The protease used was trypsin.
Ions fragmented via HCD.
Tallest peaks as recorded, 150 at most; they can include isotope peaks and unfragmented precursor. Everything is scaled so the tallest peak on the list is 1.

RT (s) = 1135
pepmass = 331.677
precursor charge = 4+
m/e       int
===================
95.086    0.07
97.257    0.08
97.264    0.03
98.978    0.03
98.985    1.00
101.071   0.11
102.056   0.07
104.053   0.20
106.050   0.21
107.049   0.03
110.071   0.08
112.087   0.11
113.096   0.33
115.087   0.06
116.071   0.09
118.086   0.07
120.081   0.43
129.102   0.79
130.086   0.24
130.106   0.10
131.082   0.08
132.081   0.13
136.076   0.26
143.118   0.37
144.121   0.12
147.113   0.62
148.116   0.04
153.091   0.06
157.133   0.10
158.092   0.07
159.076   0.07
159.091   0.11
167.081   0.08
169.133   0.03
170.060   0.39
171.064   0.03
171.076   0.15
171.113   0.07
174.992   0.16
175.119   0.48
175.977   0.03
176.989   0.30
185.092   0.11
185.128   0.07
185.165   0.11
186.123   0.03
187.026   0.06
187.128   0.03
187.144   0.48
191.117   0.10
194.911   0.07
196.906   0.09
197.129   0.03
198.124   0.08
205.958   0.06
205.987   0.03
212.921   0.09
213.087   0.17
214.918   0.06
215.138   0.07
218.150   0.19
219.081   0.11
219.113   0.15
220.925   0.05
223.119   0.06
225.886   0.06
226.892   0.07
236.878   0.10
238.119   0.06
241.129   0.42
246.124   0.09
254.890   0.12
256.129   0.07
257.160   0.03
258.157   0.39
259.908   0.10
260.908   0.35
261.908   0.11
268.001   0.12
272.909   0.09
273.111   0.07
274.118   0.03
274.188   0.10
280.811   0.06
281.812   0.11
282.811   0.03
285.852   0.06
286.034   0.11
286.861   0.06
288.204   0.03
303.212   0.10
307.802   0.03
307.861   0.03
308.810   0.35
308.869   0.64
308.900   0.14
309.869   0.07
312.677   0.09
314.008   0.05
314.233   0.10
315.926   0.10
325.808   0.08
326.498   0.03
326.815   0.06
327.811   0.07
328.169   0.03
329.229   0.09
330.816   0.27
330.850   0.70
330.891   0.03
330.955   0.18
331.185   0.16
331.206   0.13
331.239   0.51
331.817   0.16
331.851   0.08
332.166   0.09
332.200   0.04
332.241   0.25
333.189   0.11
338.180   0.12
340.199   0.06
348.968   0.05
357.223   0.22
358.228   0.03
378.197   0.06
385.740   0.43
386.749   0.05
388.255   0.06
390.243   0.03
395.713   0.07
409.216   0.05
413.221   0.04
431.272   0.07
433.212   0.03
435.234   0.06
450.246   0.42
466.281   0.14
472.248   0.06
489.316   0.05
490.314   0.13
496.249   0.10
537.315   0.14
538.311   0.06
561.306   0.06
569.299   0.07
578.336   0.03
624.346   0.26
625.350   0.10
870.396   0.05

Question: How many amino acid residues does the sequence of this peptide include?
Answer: 11 residues.

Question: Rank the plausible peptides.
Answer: TRVPDMSAYRK
Conf.: near certain
Lower-ranked matches: n/a

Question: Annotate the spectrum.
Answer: y1-H2O 129.102 | y1 147.113 | b2-NH3 241.129 | b2 258.157 | imm. Y 136.076 | y5 624.346 | y1-NH3 130.086 | b3 357.223 | imm. M 104.053 | y4 537.315 | y3 466.281 | imm. R-NH3 112.087 | y1-H2O 13C 130.106 | y2 303.212 | y5 13C 625.350 | a3 329.229 | y5 2+ 312.677 | b5 569.299 | b3-NH3 340.199 | y6 2+ 378.197 | y1 13C 148.116 | b3 13C 358.228

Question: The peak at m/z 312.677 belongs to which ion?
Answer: m/z 312.677 is due to y5 2+, that is, the last 5 residues (SAYRK), charge 2+.

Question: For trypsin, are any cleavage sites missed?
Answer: 2 in total, after R2 and R10.